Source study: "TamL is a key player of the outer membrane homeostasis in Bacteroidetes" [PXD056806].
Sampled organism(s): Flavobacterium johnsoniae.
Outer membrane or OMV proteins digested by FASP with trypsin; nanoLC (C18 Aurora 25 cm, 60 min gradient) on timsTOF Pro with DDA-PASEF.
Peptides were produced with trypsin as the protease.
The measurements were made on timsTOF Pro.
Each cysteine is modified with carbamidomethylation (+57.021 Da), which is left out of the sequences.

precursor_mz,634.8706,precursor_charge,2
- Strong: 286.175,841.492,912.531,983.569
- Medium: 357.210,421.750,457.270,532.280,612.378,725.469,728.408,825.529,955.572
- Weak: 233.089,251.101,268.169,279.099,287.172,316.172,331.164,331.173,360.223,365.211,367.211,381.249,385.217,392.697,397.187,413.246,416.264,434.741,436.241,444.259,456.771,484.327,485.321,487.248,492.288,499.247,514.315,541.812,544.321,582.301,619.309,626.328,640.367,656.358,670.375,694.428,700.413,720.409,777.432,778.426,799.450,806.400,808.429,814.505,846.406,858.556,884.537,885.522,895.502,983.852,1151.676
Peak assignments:
286.175: y3 +PAV
357.210: y4 +A
884.537: y9
385.217: b3 +RLD
532.280: b4 +F
728.408: b6 +PV
841.492: b7 +L
912.531: b8 +A
456.771: b8++
983.569: b9 +A
492.288: b9++
1151.676: b11 +PA
367.211: b3-H2O
895.502: b8-NH3
700.413: a6
955.572: a9
381.249: internal-PVLA
Hits:
1. RLDFPVLAAPAV	0.99
Formula: C60H97N15O15 | Explained intensity: 60% | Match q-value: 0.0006 | From protein: RagB/SusD domain protein (Fjoh_0404, A5FMX2) | Residues: 430-441 | Neutral mass: 1267.727 Da | Specificity: one end was not made by the enzyme | Order not fixed by the main ion series: R1-D3, P5-V6, P10-A11